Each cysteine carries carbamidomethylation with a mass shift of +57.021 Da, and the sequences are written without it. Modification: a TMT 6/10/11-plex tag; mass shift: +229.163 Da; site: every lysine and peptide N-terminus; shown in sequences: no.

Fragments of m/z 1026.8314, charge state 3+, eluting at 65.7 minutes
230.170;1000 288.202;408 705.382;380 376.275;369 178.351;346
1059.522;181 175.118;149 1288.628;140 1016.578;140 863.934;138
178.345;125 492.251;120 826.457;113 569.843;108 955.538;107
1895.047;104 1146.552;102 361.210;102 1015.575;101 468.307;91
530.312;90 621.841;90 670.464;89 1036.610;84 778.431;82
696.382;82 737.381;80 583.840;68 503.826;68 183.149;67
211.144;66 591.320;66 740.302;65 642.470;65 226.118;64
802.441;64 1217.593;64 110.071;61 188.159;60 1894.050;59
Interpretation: M(+15.99)KPPAACAGDMADAASPCSVVNDLR - low, 60% / MKPPAACAGDM(+15.99)ADAASPCSVVNDLR - very low, 30%
Positional isomers that this scan does not fully resolve.
From protein: Thimet oligopeptidase (THOP1, P52888)
Residues: 1-25
Organism: Homo sapiens
Measured neutral mass: 3077.472 Da
Fragment ions, taking the likeliest candidate:
ion	m/z
y1	175.12
intact tag	230.17
y2	288.20
b2-CH4SO	670.46
b10++	737.38
y7	802.44
y9	1059.52
y10	1146.55
y11	1217.59
y12	1288.63

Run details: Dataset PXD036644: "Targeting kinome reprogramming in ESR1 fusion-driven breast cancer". The study's record names Homo sapiens and Mus musculus. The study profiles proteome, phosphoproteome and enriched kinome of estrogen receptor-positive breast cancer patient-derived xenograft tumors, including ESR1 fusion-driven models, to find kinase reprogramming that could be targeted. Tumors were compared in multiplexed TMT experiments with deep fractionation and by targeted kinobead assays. Experimental condition: material: patient-derived xenograft tumor; clinical group: ER-positive breast cancer; fraction: 05. Proteolysis was carried out with trypsin. Measured on LTQ Orbitrap (HCD).